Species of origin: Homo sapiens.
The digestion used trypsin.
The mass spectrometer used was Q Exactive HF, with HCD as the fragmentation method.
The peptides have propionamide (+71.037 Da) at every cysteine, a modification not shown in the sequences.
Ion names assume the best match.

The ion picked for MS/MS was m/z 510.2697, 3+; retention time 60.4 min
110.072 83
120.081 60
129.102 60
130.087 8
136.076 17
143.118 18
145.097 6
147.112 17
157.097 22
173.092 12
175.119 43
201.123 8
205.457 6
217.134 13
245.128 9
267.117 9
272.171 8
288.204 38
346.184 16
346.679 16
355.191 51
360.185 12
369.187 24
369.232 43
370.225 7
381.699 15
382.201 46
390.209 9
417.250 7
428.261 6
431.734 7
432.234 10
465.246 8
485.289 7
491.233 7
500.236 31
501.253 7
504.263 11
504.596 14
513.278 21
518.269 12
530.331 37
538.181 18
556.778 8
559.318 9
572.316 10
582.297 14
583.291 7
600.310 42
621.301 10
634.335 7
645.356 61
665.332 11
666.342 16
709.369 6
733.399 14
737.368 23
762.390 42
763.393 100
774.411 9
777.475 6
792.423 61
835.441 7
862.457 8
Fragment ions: 175.12: y1 +R, 288.20: y2 +L, 417.25: y3 +E, 530.33: y4 +L, 645.36: y5 +D, 792.42: y6 +F, 465.25: y7^2 +H, 513.28: b4, 600.31: b5 +S, 737.37: b6 +H, 369.19: b6^2, 500.24: b8^2 +FD, 556.78: b9^2 +L, 621.30: b10^2 +E, 774.41: y6-18, 582.30: b5-18, 583.29: b5-17, 360.19: b6-18^2, 491.23: b8-18^2, 572.32: a5, 709.37: a6, 504.26: precursor-18^3, 504.60: precursor-17^3, 110.07: H immonium, 120.08: F immonium
First choice: QRVESHFDLELR, almost certain
PTMs: none; Error: +5.1 ppm; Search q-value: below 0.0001; Species: Homo sapiens; Precursor neutral mass: 1527.787 Da; Order not shown by the fragments: Q1-E4